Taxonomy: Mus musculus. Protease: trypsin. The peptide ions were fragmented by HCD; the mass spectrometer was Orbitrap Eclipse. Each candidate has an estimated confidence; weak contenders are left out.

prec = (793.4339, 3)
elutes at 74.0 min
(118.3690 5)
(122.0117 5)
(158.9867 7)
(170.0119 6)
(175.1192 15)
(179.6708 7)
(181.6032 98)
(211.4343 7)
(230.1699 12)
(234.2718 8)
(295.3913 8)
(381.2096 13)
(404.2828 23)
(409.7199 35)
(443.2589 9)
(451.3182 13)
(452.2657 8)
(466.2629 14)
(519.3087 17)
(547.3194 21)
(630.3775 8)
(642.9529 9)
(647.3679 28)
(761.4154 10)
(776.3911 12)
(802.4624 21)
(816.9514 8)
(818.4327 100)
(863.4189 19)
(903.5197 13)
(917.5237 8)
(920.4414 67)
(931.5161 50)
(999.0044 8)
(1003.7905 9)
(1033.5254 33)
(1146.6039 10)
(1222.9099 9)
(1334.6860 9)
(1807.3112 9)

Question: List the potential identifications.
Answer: (+304.21)-VDQNGIISTLLGSNDLTSAR
Confidence: near certain

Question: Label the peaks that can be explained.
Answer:
175.1192: y1 +R
547.3194: y5
776.3911: y7 +ND
863.4189: y8 +S
920.4414: y9 +G
1033.5254: y10 +L
1146.6039: y11 +L
1334.6860: y13 +ST
404.2828: b1 +(+304.21)-V
519.3087: b2 +D
647.3679: b3 +Q
761.4154: b4 +N
818.4327: b5 +G
931.5161: b6 +I
903.5197: a6